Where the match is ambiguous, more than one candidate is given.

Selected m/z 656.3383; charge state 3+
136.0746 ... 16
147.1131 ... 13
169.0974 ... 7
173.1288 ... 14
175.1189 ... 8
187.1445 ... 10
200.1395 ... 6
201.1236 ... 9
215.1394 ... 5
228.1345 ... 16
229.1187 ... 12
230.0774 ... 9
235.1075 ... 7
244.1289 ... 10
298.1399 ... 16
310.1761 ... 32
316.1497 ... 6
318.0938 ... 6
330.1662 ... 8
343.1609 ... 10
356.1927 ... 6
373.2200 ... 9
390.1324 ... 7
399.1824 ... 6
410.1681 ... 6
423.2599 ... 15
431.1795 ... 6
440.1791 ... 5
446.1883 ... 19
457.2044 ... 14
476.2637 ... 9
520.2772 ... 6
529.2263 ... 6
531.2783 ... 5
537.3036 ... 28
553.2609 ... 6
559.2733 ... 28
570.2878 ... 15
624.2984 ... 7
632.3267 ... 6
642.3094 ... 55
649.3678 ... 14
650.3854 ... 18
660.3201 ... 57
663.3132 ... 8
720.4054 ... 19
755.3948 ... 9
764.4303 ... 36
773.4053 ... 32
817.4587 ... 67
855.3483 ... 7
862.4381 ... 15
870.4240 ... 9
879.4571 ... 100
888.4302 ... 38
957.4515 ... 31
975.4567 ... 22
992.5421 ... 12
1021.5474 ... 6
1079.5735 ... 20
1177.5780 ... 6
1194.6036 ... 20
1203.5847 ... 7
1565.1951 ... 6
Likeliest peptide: KDSDLTLDSLDNLNLYK (confidence 99%)
Precursor mass error: +1.8 ppm
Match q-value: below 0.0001
Residues whose order the peaks leave open: K1-D2, S3-D4
Peak assignments: 136.0746: imm(Y) | 147.1131: y1 | 173.1288: int SL-28 | 187.1445: int LT-28 | 200.1395: int NL-28 | 201.1236: int SL | 215.1394: int LT | 228.1345: int NL | 229.1187: int DL | 230.0774: int DN | 244.1289: b2 | 298.1399: int SDL-18 | 310.1761: y2 | 316.1497: int SDL | 318.0938: int DSD | 330.1662: int DLT | 343.1609: int LDN | 423.2599: y3 | 431.1795: int DSDL | 446.1883: b4 | 457.2044: int DNLN | 520.2772: y4-17 | 531.2783: a5 | 537.3036: y4 | 559.2733: b5 | 632.3267: a6 | 642.3094: b6-18 | 650.3854: y5 | 660.3201: b6 | 755.3948: b7-18 | 764.4303: y6 | 773.4053: b7 | 862.4381: y15(2+) | 870.4240: b8-18 | 879.4571: y7 | 888.4302: b8 | 957.4515: b9-18 | 975.4567: b9 | 992.5421: y8 | 1079.5735: y9 | 1177.5780: y10-17 | 1194.6036: y10 | 1203.5847: b11

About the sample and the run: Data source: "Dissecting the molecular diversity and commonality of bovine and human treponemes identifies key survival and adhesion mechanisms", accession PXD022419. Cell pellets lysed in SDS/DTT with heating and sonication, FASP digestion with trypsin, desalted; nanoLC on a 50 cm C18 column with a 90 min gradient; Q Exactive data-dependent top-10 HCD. The sample: organism: Treponema phagedenis; material: cell pellet. Protease used: trypsin. Measurements were performed with Q Exactive as the instrument.